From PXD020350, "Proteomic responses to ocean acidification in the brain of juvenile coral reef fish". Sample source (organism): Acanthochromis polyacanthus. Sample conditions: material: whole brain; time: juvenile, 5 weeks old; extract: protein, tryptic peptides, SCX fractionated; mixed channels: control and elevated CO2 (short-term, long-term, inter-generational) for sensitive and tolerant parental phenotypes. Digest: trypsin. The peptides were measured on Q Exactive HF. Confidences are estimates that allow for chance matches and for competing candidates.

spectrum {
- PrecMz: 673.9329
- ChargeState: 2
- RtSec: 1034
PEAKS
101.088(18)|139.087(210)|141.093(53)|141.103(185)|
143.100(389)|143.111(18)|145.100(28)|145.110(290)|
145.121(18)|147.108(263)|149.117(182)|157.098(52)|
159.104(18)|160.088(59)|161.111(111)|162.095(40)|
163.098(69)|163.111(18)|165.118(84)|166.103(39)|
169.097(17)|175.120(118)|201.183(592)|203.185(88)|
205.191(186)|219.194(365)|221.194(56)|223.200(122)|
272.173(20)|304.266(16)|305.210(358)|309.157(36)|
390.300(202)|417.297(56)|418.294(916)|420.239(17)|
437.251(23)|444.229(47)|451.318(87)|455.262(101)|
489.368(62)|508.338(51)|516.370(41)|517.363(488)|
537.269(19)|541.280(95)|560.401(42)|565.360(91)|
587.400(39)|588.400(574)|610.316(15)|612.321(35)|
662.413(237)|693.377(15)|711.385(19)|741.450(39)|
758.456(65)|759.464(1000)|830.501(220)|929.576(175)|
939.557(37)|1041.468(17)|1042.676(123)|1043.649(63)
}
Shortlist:
  [iTRAQ8plex]-IVAPPGGK[iTRAQ8plex]	0.99
Modifications: an iTRAQ 8-plex tag on the N-terminus and an iTRAQ 8-plex tag on K8
Bond coverage: 7 of 7
Protein: Dihydropyrimidinase-related protein 2 (A0A3Q1EW07)
Residues: 565-572
Stretches of unproven order: none
Ion assignments: [(141.103, "int(AP-CO)"), (169.097, "int(AP)"), (305.210, "tag ion"), (309.157, "int(PPGG)"), (390.300, "a1"), (418.294, "b1"), (451.318, "y1"), (489.368, "a2"), (508.338, "y2"), (517.363, "b2"), (560.401, "a3"), (565.360, "y3"), (588.400, "b3"), (662.413, "y4"), (759.464, "y5"), (830.501, "y6"), (929.576, "y7")]